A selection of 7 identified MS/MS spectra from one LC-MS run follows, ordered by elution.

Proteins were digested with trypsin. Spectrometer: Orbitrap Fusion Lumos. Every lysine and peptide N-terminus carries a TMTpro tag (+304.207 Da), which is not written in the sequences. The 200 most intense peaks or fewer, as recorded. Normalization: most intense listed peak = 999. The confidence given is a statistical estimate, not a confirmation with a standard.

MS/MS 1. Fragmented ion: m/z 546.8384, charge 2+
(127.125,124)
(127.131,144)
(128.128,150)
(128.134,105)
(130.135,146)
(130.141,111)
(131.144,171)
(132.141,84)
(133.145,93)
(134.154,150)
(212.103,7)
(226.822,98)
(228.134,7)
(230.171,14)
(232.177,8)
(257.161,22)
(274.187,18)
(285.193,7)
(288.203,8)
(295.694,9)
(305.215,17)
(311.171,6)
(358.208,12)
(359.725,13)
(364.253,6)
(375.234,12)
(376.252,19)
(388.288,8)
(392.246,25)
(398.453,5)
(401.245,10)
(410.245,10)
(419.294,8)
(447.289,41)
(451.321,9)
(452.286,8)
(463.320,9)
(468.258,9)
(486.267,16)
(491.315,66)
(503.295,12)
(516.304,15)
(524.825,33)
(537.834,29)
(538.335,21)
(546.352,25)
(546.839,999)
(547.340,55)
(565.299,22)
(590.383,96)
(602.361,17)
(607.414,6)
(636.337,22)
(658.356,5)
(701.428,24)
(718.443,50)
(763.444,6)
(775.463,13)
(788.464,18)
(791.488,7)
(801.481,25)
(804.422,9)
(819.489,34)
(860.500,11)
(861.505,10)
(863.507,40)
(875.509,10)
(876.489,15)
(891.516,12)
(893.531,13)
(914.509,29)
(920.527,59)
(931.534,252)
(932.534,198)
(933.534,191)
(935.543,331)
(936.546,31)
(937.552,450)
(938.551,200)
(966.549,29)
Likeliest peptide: SVVQTVR
Certainty: 0.99
Close rivals: -
Identified fragments: 127.125 is reporter ion, 127.131 is reporter ion, 128.128 is reporter ion, 128.134 is reporter ion, 130.135 is reporter ion, 130.141 is reporter ion, 131.144 is reporter ion, 132.141 is reporter ion, 133.145 is reporter ion, 134.154 is reporter ion, 257.161 is y2-NH3, 274.187 is y2, 305.215 is intact tag, 358.208 is y3-NH3, 364.253 is a1, 375.234 is y3, 392.246 is b1, 463.320 is a2, 486.267 is y4-NH3, 491.315 is b2, 503.295 is y4, 537.834 is p-H2O^2, 538.335 is p-H2O^2+i, 546.839 is p^2, 547.340 is p^2+i, 590.383 is b3, 602.361 is y5, 701.428 is y6, 718.443 is b4, 801.481 is b5-H2O, 819.489 is b5

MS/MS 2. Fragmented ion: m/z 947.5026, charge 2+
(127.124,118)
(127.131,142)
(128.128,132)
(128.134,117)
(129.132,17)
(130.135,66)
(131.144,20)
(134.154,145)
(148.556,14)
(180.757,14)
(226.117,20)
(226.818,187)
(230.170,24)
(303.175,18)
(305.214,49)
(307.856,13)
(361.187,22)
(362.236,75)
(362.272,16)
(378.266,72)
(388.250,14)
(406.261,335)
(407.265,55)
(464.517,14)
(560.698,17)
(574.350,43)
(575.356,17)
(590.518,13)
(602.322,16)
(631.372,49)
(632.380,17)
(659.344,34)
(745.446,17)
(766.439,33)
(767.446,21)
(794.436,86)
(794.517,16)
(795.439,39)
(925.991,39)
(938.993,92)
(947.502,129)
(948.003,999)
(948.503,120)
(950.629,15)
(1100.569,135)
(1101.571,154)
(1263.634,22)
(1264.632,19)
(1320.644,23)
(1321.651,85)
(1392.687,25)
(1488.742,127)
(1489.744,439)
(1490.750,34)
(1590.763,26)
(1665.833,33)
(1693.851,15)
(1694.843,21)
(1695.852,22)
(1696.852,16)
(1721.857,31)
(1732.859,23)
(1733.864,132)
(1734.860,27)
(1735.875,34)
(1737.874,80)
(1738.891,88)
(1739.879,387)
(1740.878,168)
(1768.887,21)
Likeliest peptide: TPAGYPSGSLGPTTAGR
Certainty: 0.90
Close rivals: -
Identified fragments: 127.124 is reporter ion, 127.131 is reporter ion, 128.128 is reporter ion, 128.134 is reporter ion, 129.132 is reporter ion, 130.135 is reporter ion, 131.144 is reporter ion, 134.154 is reporter ion, 226.117 is int. PAG, 303.175 is y3, 305.214 is intact tag, 378.266 is a1, 406.261 is b1, 407.265 is b1+i, 574.350 is b3, 575.356 is b3+i, 602.322 is y6, 631.372 is b4, 632.380 is b4+i, 659.344 is y7, 766.439 is a5, 767.446 is a5+i, 794.436 is b5, 795.439 is b5+i, 938.993 is p-NH3^2, 947.502 is p^2, 1100.569 is y12, 1101.571 is y12+i, 1263.634 is y13, 1264.632 is y13+i, 1320.644 is y14, 1488.742 is y16

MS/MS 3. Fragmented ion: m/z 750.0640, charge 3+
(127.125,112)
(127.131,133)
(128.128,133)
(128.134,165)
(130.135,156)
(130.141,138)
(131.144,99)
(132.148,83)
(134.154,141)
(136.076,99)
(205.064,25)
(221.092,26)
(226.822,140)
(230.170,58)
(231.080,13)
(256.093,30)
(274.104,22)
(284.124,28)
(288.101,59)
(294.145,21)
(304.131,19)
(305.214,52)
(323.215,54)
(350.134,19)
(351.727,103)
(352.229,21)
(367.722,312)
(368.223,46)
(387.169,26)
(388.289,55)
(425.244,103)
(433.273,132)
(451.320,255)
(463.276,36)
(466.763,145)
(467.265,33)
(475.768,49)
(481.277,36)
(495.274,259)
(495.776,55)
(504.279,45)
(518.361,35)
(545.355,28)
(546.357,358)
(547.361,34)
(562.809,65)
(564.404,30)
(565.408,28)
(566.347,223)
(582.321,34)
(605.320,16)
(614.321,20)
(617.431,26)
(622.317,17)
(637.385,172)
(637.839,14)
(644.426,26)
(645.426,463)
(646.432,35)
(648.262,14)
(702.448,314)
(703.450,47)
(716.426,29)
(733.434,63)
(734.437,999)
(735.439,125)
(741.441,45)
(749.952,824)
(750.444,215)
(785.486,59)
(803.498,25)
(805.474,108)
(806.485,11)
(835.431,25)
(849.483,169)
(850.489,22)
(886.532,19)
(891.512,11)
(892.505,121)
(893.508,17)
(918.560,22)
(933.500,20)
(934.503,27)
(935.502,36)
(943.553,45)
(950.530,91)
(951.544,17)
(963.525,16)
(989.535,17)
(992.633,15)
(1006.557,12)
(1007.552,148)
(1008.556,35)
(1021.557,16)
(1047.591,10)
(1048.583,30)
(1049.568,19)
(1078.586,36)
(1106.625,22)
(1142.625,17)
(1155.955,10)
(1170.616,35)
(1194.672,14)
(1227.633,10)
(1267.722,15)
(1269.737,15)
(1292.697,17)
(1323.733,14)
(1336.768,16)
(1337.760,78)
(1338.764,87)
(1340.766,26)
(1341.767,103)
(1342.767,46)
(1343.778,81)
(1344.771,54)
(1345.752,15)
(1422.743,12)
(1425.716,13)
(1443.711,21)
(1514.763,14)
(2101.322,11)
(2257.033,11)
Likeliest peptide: GAIVGM[+15.9949]TGYGESAPADK
Certainty: 0.99
Close rivals: -
Identified fragments: 127.125 is reporter ion, 127.131 is reporter ion, 128.128 is reporter ion, 128.134 is reporter ion, 130.135 is reporter ion, 130.141 is reporter ion, 131.144 is reporter ion, 132.148 is reporter ion, 134.154 is reporter ion, 136.076 is imm Y, 205.064 is int. GM[+15.9949], 221.092 is int. GY, 256.093 is int. GES-H2O, 274.104 is int. GES, 284.124 is int. PAD, 304.131 is int. VGM[+15.9949], 305.214 is intact tag, 350.134 is int. YGE, 367.722 is y4^2, 368.223 is y4^2+i, 433.273 is b2, 451.320 is y1, 518.361 is a3, 546.357 is b3, 547.361 is b3+i, 566.347 is y2, 617.431 is a4, 637.385 is y3, 645.426 is b4, 646.432 is b4+i, 702.448 is b5, 703.450 is b5+i, 716.426 is y4-H2O, 734.437 is y4, 735.439 is y4+i, 785.486 is b6-CH4SO, 805.474 is y5, 806.485 is y5+i, 849.483 is b6, 850.489 is b6+i, 886.532 is b7-CH4SO, 892.505 is y6, 893.508 is y6+i, 943.553 is b8-CH4SO, 950.530 is b7, 989.535 is b8-H2O, 1007.552 is b8, 1008.556 is b8+i, 1021.557 is y7, 1142.625 is a9, 1170.616 is b9, 1227.633 is b10, 1443.711 is b12

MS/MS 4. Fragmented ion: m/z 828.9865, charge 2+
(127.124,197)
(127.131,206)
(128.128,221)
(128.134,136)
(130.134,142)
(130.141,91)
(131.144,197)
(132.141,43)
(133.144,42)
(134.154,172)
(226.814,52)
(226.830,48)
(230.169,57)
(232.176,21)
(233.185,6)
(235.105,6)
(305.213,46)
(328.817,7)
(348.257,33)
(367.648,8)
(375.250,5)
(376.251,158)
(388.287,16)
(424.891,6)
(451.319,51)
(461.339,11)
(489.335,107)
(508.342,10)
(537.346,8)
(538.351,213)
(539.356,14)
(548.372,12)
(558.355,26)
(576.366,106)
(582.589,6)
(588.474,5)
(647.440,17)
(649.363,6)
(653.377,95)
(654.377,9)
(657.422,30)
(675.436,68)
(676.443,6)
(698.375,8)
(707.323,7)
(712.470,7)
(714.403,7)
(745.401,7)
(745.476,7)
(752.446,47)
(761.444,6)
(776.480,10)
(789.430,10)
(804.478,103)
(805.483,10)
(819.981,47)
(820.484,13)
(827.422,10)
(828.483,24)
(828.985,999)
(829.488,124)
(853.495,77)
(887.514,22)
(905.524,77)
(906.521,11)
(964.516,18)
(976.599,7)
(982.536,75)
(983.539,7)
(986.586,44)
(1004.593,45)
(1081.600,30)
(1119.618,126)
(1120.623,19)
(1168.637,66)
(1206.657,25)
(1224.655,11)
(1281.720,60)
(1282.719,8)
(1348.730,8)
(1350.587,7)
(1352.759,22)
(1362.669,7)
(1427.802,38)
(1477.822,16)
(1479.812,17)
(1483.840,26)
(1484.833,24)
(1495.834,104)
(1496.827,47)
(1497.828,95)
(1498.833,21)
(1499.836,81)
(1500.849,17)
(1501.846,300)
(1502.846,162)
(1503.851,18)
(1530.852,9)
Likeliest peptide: ALSVETVDSK
Certainty: 0.99
Close rivals: -
Identified fragments: 127.124 is reporter ion, 127.131 is reporter ion, 128.128 is reporter ion, 128.134 is reporter ion, 130.134 is reporter ion, 130.141 is reporter ion, 131.144 is reporter ion, 132.141 is reporter ion, 133.144 is reporter ion, 134.154 is reporter ion, 305.213 is intact tag, 348.257 is a1, 376.251 is b1, 451.319 is y1, 461.339 is a2, 489.335 is b2, 538.351 is y2, 539.356 is y2+i, 548.372 is a3, 558.355 is b3-H2O, 576.366 is b3, 647.440 is a4, 653.377 is y3, 654.377 is y3+i, 657.422 is b4-H2O, 675.436 is b4, 676.443 is b4+i, 752.446 is y4, 776.480 is a5, 804.478 is b5, 805.483 is b5+i, 819.981 is p-H2O^2, 820.484 is p-H2O^2+i, 828.985 is p^2, 829.488 is p^2+i, 853.495 is y5, 887.514 is b6-H2O, 905.524 is b6, 906.521 is b6+i, 976.599 is a7, 982.536 is y6, 983.539 is y6+i, 986.586 is b7-H2O, 1004.593 is b7, 1081.600 is y7, 1119.618 is b8, 1120.623 is b8+i, 1168.637 is y8, 1206.657 is b9, 1281.720 is y9, 1282.719 is y9+i

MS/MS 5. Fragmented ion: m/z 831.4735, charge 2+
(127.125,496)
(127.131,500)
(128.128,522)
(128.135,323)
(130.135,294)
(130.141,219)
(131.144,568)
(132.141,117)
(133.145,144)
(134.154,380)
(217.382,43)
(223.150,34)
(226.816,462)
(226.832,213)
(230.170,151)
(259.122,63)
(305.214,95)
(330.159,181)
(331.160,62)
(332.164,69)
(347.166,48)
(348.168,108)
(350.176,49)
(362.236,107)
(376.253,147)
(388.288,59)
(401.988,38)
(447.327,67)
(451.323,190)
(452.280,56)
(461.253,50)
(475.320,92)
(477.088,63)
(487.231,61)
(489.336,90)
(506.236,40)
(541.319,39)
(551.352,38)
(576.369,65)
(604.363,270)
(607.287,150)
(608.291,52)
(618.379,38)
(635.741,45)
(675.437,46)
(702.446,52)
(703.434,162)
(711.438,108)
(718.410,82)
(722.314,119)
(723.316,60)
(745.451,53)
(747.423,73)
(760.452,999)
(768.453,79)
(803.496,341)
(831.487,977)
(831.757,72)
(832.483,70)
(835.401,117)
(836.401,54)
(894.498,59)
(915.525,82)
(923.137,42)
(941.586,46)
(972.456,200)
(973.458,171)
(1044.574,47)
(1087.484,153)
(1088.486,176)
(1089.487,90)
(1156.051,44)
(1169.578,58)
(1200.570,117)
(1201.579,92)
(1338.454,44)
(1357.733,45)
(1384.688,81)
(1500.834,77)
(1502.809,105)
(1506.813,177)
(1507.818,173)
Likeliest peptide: AIEEFGPYK
Certainty: 0.90
Close rivals: -
Identified fragments: 127.125 is reporter ion, 127.131 is reporter ion, 128.128 is reporter ion, 128.135 is reporter ion, 130.135 is reporter ion, 130.141 is reporter ion, 131.144 is reporter ion, 132.141 is reporter ion, 133.145 is reporter ion, 134.154 is reporter ion, 305.214 is intact tag, 376.253 is b1, 451.323 is y1, 489.336 is b2, 618.379 is b3, 711.438 is y3, 747.423 is b4, 768.453 is y4, 894.498 is b5, 915.525 is y5, 1044.574 is y6

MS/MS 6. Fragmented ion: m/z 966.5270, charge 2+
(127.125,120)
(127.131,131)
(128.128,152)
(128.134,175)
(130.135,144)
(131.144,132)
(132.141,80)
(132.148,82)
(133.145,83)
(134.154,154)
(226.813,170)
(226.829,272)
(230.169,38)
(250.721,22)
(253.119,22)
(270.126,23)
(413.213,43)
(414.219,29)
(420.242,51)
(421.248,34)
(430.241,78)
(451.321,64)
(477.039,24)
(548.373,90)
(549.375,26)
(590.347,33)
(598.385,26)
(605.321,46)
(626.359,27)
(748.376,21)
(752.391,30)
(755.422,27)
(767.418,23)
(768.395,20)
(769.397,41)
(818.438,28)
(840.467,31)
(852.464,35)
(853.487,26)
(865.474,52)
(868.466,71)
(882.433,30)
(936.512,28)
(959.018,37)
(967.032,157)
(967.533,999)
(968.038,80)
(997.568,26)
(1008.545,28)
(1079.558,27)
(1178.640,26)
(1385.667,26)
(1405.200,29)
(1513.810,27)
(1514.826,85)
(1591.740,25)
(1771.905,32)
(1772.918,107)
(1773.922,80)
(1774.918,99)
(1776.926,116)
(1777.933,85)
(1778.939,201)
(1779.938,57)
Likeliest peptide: DLGFNVEVQPVPGTR
Certainty: 0.90
Close rivals: -
Identified fragments: 127.125 is reporter ion, 127.131 is reporter ion, 128.128 is reporter ion, 128.134 is reporter ion, 130.135 is reporter ion, 131.144 is reporter ion, 132.141 is reporter ion, 132.148 is reporter ion, 133.145 is reporter ion, 134.154 is reporter ion, 413.213 is y4-NH3, 420.242 is b1, 430.241 is y4, 590.347 is b3, 626.359 is y6, 853.487 is y8, 1079.558 is b7, 1178.640 is b8

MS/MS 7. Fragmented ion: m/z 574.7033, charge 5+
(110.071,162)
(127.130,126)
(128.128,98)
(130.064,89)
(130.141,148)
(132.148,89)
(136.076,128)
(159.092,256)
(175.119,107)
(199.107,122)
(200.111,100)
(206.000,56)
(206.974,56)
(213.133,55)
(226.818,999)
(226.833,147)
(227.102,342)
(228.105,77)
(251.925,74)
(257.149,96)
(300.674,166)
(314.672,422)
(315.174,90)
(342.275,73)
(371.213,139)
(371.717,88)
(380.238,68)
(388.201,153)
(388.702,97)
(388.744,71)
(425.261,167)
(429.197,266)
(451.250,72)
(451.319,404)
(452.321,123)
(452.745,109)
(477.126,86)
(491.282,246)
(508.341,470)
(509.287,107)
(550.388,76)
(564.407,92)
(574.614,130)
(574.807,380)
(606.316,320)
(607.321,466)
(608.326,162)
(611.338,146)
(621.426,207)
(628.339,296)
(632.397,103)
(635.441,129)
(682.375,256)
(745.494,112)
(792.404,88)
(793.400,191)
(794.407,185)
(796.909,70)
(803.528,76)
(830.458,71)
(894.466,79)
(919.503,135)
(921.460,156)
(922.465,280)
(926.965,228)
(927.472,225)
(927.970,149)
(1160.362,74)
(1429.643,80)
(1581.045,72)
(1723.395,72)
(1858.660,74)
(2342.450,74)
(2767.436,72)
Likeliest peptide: ADHIYLATDLDREGEAIAWHLR
Certainty: 0.90
Close rivals: -
Identified fragments: 110.071 is imm H, 127.130 is reporter ion, 128.128 is reporter ion, 130.141 is reporter ion, 132.148 is reporter ion, 136.076 is imm Y, 159.092 is imm W, 175.119 is y1, 213.133 is y3^2, 314.672 is b3^2, 315.174 is b3^2+i, 371.213 is b4^2, 371.717 is b4^2+i, 425.261 is y3, 452.745 is b5^2, 491.282 is b2, 509.287 is b6^2, 611.338 is y4, 628.339 is b3, 682.375 is y5, 926.965 is y16^2, 927.472 is y16^2+i, 927.970 is y16^2+2i